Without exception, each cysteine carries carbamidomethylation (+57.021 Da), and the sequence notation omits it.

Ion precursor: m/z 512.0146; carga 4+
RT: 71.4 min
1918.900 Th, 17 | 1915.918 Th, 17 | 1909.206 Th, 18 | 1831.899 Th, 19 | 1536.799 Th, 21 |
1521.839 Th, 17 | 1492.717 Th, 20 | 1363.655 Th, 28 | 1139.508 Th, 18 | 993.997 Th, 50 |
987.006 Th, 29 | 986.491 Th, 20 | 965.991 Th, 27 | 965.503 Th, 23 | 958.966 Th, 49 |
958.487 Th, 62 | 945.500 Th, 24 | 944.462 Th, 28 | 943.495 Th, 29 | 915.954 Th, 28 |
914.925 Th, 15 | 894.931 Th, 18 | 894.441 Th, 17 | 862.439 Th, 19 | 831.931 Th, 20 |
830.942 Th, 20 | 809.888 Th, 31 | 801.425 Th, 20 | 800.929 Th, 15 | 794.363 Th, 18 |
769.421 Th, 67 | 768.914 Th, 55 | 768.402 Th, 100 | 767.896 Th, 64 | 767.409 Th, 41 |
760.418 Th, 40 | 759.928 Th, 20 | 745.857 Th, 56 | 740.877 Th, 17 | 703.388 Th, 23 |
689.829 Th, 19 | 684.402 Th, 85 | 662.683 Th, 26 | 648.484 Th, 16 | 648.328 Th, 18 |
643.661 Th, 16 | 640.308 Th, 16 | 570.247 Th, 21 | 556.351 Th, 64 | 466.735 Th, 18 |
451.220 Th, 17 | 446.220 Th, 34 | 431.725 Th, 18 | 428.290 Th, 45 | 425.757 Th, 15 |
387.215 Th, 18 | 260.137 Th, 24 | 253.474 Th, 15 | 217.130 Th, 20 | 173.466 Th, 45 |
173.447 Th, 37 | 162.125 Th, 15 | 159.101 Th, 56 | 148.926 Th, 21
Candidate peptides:
* TLPVQQKPDCRPYWEK 0.90
Chemical formula: C92H141N25O26S
Mass error: +4.5 ppm
Explained intensity: 26%
Bond coverage: 7 of 15
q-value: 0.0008
Protein: Alpha-ketoglutarate-dependent dioxygenase FTO (Fto, Q8BGW1)
Protein positions: 460-475
Taxon: Mus musculus
Fragment ions:
1918.900 Th, 17 = unknown | 1915.918 Th, 17 = unknown | 1909.206 Th, 18 = unknown | 1831.899 Th, 19 = unknown | 1536.799 Th, 21 = unknown |
1521.839 Th, 17 = unknown | 1492.717 Th, 20 = unknown | 1363.655 Th, 28 = z_10+1 | 1139.508 Th, 18 = unknown | 993.997 Th, 50 = unknown |
987.006 Th, 29 = unknown | 986.491 Th, 20 = unknown | 965.991 Th, 27 = unknown | 965.503 Th, 23 = unknown | 958.966 Th, 49 = unknown |
958.487 Th, 62 = c_15^2 | 945.500 Th, 24 = unknown | 944.462 Th, 28 = unknown | 943.495 Th, 29 = unknown | 915.954 Th, 28 = unknown |
914.925 Th, 15 = unknown | 894.931 Th, 18 = unknown | 894.441 Th, 17 = unknown | 862.439 Th, 19 = z_6 | 831.931 Th, 20 = unknown |
830.942 Th, 20 = unknown | 809.888 Th, 31 = z_12^2 | 801.425 Th, 20 = c_13^2 M+1 | 800.929 Th, 15 = c_13^2 | 794.363 Th, 18 = unknown |
769.421 Th, 67 = unknown | 768.914 Th, 55 = unknown | 768.402 Th, 100 = unknown | 767.896 Th, 64 = unknown | 767.409 Th, 41 = unknown |
760.418 Th, 40 = unknown | 759.928 Th, 20 = unknown | 745.857 Th, 56 = z_11^2 | 740.877 Th, 17 = unknown | 703.388 Th, 23 = unknown |
689.829 Th, 19 = unknown | 684.402 Th, 85 = c_6 | 662.683 Th, 26 = unknown | 648.484 Th, 16 = unknown | 648.328 Th, 18 = unknown |
643.661 Th, 16 = unknown | 640.308 Th, 16 = unknown | 570.247 Th, 21 = unknown | 556.351 Th, 64 = c_5 | 466.735 Th, 18 = unknown |
451.220 Th, 17 = unknown | 446.220 Th, 34 = z_3 | 431.725 Th, 18 = z_6^2 | 428.290 Th, 45 = c_4 | 425.757 Th, 15 = unknown |
387.215 Th, 18 = unknown | 260.137 Th, 24 = z_2 | 253.474 Th, 15 = unknown | 217.130 Th, 20 = unknown | 173.466 Th, 45 = unknown |
173.447 Th, 37 = unknown | 162.125 Th, 15 = unknown | 159.101 Th, 56 = unknown | 148.926 Th, 21 = unknown

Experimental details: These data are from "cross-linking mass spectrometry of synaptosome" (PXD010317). This one is from Mus musculus. Conditions of this sample: run type: fraction series; strain: C57BL/6; material: cerebellum; extract: synaptosome fraction; treatment: DSSO cross-linking; fraction: SCX fraction 19. Enzyme used for proteolysis: trypsin. Data were collected with ETD fragmentation on LTQ Orbitrap Elite.